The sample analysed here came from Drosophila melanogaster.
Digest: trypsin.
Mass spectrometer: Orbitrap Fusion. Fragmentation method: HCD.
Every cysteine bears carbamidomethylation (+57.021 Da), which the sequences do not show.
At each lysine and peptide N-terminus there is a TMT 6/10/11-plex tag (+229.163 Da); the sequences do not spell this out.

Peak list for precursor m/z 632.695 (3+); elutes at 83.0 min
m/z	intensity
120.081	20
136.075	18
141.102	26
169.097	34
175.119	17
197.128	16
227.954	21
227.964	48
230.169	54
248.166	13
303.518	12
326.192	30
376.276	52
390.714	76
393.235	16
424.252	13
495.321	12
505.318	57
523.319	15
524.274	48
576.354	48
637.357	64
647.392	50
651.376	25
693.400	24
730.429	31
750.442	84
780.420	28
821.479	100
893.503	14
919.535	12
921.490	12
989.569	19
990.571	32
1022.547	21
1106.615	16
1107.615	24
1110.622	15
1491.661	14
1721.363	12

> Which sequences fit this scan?
* YMILAPAIM[Oxidation]AAEK (99%)

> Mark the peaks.
136.075: immonium Y, 141.102: int. AP-CO, 169.097: int. AP, 230.169: whole tag, 376.276: y1, 393.235: b1, 505.318: y2, 524.274: b2, 576.354: y3, 637.357: b3, 647.392: y4, 730.429: y5-CH4SO, 750.442: b4, 821.479: b5, 989.569: b7

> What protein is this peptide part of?
Isoform 11e of Myosin heavy chain, muscle (Mhc, P05661-13), residues 723 to 735.

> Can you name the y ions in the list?
y1, y2, y3 and y4.

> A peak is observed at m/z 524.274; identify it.
The ion b2 accounts for m/z 524.274: the first 2 residues (YM), charge 1+.

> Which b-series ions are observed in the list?
b1, b2, b3, b4, b5 and b7.